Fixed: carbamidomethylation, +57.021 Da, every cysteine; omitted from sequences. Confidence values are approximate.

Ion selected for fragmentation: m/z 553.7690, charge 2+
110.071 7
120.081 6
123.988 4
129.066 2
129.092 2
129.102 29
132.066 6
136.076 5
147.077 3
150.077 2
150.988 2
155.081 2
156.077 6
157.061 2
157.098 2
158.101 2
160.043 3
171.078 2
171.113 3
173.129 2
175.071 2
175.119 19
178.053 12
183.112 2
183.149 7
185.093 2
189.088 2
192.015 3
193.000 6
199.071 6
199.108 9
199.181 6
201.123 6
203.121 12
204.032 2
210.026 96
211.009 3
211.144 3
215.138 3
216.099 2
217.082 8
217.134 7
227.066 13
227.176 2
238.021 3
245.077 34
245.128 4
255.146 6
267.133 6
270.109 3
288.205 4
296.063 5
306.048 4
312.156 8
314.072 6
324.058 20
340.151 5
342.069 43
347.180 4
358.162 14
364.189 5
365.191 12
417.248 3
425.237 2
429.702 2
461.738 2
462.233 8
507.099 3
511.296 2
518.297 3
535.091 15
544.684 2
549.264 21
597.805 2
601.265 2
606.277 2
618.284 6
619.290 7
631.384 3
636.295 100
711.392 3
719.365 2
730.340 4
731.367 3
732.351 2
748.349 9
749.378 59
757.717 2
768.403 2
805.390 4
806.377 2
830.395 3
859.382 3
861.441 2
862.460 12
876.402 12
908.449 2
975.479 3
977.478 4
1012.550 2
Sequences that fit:
* EDIISSGTER (confident)
Modified residues: none; Chemical formula: C44H75N13O20; Theoretical neutral mass: 1105.5251 Da; Precursor error: -1.5 ppm; Matched intensity: 37%; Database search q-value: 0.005; Order taken from the database: E1-D2, G7-E9
Ions assigned:
| m/z | ion |
|---|---|
| 636.295 | y6 |
| 749.378 | y7 |
| 245.077 | b2 |
| 549.264 | y5 |
| 175.119 | y1 |
| 358.162 | b3 |
| 227.066 | b2-H2O |
| 862.460 | y8 |
| 217.082 | a2 |
| 462.233 | y4 |
| 618.284 | y6-H2O |
| 340.151 | b3-H2O |
| 731.367 | y7-H2O |
| 732.351 | y7-NH3 |

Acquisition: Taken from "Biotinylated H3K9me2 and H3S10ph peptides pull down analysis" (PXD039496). Sample organism: Mus musculus. Experimental condition: strain: EGFP-SSC cell line; material: spermatogonial stem cell lysate; treatment: H3K9me2 peptide bait; time: 48 h differentiation co-culture; extract: biotin-streptavidin peptide pull-down, on-bead digest. The peptides come from proteins digested with trypsin. Mass spectrometer: Orbitrap Fusion Lumos. These are deconvoluted peaks, so an ion of higher charge, the precursor included, can appear at its 1+ m/z.